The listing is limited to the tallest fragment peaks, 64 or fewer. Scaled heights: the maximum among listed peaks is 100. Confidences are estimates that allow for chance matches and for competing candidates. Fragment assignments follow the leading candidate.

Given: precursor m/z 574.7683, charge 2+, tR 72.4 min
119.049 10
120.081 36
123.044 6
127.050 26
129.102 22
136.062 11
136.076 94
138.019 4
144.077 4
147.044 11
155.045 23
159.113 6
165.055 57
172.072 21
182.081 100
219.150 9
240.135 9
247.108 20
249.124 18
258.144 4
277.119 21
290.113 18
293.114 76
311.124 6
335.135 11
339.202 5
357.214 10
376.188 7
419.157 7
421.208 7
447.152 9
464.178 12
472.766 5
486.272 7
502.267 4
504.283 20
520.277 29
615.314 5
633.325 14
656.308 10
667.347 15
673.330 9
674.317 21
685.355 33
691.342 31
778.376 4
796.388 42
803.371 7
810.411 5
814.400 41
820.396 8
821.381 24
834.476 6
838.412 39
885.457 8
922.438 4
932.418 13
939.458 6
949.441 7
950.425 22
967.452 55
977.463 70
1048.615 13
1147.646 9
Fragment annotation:
120.081  Imm-F
136.076  Imm-Y
144.077  a2
155.045  b2-NH3
172.072  b2
182.081  y1
240.135  internal EK-H2O
249.124  internal FE-CO
258.144  internal EK
277.119  internal FE
293.114  y2-H2O
311.124  y2
335.135  b3
339.202  internal EKV-H2O
357.214  internal EKV
376.188  internal VFE
421.208  internal YEK
447.152  b4-NH3
464.178  b4
504.283  internal EKVF
520.277  internal YEKV
667.347  y5-H2O
673.330  b6-H2O
674.317  b6-NH3
685.355  y5
691.342  b6
796.388  y6-H2O
810.411  a7
814.400  y6
820.396  b7-H2O
821.381  b7-NH3
838.412  b7
939.458  a8
949.441  b8-H2O
950.425  b8-NH3
967.452  b8
977.463  y7
Ranking:
#1 GNYEKVFEY: 99%
PTMs: none
Elemental formula: C54H73N11O17
Share of listed intensity explained: 75%
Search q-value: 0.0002
Species: Homo sapiens
Stretches of unproven order: G1-N2, K5-V6

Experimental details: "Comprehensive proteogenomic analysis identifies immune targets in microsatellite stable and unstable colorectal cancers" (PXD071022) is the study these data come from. This sample is of Homo sapiens origin. The sample: material: primary tumor tissue (colon); clinical group: gastrointestinal stromal tumor; extract: HLA class I peptides (W6/32 immunoprecipitation). Prep note: protease digestion skipped. The mass spectrometer used for acquisition was Orbitrap Ascend.